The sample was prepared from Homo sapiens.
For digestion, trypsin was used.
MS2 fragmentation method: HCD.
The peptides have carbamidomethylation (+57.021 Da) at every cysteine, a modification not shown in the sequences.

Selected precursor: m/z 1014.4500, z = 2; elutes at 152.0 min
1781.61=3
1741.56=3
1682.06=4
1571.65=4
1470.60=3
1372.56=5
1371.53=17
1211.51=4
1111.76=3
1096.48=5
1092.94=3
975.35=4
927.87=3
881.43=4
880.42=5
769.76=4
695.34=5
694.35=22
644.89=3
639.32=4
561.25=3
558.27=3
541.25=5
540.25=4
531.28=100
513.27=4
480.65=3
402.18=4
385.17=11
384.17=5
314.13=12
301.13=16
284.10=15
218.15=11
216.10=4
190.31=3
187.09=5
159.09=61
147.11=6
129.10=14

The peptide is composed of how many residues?
The peptide is 17 residues long.

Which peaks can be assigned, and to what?
a2 = 129.10, y1 = 147.11, immonium W = 159.09, int(NT) = 216.10, y2 = 218.15, int(WN) = 301.13, int(PSE) = 314.13, int(WNT-18) = 384.17, int(PSEA) = 385.17, int(WNT) = 402.18, y5-18 = 513.27, y5 = 531.28, b5-18 = 540.25, b5-17 = 541.25, b5 = 558.27, b6-18 = 639.32, y6 = 694.35, y7 = 880.42, y15-17^2+ = 927.87, y9 = 1096.48, y10 = 1211.51, y11 = 1371.53, y12 = 1470.60, y13 = 1571.65

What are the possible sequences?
{"GVWNTVCDSEWYPSEAK": 0.90}

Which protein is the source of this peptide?
T-cell differentiation antigen CD6 (CD6, P30203), residues 284 to 300.

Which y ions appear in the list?
y1, y2, y5, y6, y7, y9, y10, y11, y12 and y13.